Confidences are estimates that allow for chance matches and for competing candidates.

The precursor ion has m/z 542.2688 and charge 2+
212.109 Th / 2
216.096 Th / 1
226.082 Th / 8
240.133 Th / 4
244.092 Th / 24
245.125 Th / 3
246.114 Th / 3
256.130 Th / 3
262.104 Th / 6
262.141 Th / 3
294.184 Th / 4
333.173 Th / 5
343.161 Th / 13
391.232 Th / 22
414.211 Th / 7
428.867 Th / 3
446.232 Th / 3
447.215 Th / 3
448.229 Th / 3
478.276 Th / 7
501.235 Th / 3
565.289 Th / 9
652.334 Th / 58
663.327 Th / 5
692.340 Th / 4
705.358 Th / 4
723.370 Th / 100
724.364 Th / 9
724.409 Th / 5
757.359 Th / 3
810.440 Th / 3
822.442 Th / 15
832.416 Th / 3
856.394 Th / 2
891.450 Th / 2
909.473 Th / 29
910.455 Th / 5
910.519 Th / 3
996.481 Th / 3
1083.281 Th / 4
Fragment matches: 723.370 is y7; 652.334 is y6; 909.473 is y9; 244.092 is b3-H2O; 391.232 is y3; 822.442 is y8; 343.161 is b4-H2O; 565.289 is y5; 262.104 is b3; 705.358 is y7-H2O; 294.184 is y2; 446.232 is y9-H2O++; 501.235 is b6-H2O; 996.481 is y10; 891.450 is y9-H2O
Plausible peptides:
- SSSVASSSPFK, confident
Calculated mass: 1082.5244 Da
Mass error: -1.3 ppm
Matched intensity: 75%
Bond coverage: 8 of 10
Order taken from the database: F10-K11

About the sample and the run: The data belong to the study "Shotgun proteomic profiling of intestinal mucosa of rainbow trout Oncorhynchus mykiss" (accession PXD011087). The biological source of the sample is Oncorhynchus mykiss. Experimental condition: material: posterior intestinal mucosa; treatment: Yersinia ruckeri biotype 2 (A7959-11) bath exposure; time: 3 days post exposure; extract: FASP tryptic digest. Protease: trypsin. Analysis was carried out on TripleTOF 5600.